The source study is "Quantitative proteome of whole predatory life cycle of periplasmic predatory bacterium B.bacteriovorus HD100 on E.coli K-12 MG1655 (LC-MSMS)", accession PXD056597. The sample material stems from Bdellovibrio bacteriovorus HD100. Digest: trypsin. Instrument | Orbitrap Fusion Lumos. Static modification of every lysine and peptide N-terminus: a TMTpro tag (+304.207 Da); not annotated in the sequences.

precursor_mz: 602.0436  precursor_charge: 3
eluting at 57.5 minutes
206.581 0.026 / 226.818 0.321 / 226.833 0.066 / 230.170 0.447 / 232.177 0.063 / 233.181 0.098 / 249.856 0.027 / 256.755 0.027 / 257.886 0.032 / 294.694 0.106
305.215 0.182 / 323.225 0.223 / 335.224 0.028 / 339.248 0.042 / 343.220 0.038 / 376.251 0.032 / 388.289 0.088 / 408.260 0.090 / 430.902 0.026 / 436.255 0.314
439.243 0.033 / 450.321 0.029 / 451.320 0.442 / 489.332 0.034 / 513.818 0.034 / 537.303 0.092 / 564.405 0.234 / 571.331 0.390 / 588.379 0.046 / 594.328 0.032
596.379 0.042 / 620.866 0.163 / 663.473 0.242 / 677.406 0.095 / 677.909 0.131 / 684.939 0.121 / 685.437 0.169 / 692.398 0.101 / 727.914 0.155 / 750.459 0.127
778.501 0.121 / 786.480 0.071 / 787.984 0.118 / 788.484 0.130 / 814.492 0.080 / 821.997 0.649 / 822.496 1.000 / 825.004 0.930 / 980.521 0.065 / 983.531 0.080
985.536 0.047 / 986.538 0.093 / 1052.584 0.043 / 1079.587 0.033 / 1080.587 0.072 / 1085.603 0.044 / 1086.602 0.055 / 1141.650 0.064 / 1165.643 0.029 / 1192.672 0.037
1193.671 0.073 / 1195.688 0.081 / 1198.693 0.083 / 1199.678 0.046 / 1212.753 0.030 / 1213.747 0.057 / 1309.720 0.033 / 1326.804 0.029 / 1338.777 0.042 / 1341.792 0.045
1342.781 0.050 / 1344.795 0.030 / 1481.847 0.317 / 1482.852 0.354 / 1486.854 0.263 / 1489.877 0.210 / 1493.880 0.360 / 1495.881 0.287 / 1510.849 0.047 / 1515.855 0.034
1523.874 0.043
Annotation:
- 451.32: y1 +K
- 564.41: y2 +L
- 663.47: y3 +V
- 778.50: y4 +D
- 684.94: y7^2+ +TGK
- 436.26: b1 +M
- 537.30: b2 +T
- 594.33: b3 +G
- 513.82: b4^2+ +K
- 1141.65: b5 +D
- 571.33: b5^2+
- 620.87: b6^2+ +V
- 677.41: b7^2+ +L
- 408.26: a1
- 305.22: tag ion
- 677.91: b7^2+ iso1
- 685.44: y7^2+ iso1
Likeliest peptide: MTGKDVLK
Reliability: 99%
Modified residues: only the fixed ones | Chemical formula: C62[13C]21H145N13[15N]6O21S | Calculated monoisotopic mass: 1803.1110 Da | Error: -1.1 ppm | Observed mass: 1803.109 Da | Residues the ladder does not order: none